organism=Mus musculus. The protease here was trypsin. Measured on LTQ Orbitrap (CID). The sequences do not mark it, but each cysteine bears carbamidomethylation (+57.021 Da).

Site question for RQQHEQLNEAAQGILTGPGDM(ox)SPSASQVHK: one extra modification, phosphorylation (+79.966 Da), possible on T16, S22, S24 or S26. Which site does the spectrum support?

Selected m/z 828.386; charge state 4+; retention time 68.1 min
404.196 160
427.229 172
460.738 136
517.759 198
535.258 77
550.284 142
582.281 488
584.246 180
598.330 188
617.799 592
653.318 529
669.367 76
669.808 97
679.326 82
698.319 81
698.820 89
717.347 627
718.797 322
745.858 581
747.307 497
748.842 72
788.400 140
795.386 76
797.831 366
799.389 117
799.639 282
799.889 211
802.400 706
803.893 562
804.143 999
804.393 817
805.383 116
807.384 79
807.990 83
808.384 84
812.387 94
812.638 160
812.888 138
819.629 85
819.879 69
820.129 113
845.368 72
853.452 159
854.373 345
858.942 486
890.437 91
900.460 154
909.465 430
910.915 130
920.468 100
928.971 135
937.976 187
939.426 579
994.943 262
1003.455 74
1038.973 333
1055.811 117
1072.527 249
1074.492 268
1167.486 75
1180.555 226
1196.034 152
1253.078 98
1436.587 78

The site that agrees with y(8)++ at 427.229 and y(8)+ at 853.452 is S22 and not S24. It is S22, and not S26, that fits y(8)++ at 427.229, y(5)+ at 598.330 and y(8)+ at 853.452. What is seen for y(13)++ at 718.797, y(14)++ at 747.307 and b(16)++ at 909.465 fits S22 and does not fit T16. RQQHEQLNEAAQGILTGPGDM(ox)S(ph)PSASQVHK, with S22 as the site.

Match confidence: firm, 99%
Ions assigned: 804.143 (p-H3PO4++++ iso1), 804.393 (p-H3PO4++++ iso2), 802.400 (b(14)++), 717.347 (b(12)++), 617.799 (b(10)++), 745.858 (b(13)++), 939.426 (y(18)++), 803.893 (p-H3PO4++++), 653.318 (b(11)++), 747.307 (y(14)++), 582.281 (b(9)++), 858.942 (b(15)++), 909.465 (b(16)++), 797.831 (y(15)++), 854.373 (y(16)++), 1038.973 (y(20)++), 718.797 (y(13)++), 1074.492 (y(21)++), 994.943 (y(19)-NH3++), 1072.527 (b(20)++), 1180.555 (b(22)-H3PO4++), 517.759 (b(8)++), 598.330 (y(5)+), 937.976 (b(17)++), 584.246 (y(10)++), 427.229 (y(8)++), 404.196 (b(6)++), 812.638 (p-CH4SO++++ iso1), 853.452 (y(8)+), 900.460 (b(16)-H2O++), 1196.034 (y(23)++), 550.284 (b(4)+), 812.888 (p-CH4SO++++ iso2), 460.738 (b(7)++), 928.971 (b(17)-H2O++), 910.915 (y(17)++), 805.383 (y(16)-H3PO4++), 920.468 (b(7)+), 669.808 (y(13)-H3PO4++), 812.387 (p-CH4SO++++), 890.437 (y(18)-H3PO4++), 698.820 (y(14)-H3PO4++ iso1), 679.326 (b(5)+), 698.319 (y(14)-H3PO4++), 807.384 (b(6)+), 1436.587 (y(13)+), 535.258 (y(10)-H3PO4++), 669.367 (y(6)+), 1167.486 (y(10)+), 1003.455 (y(19)++), 845.368 (y(16)-H2O++), 748.842 (y(15)-H3PO4++)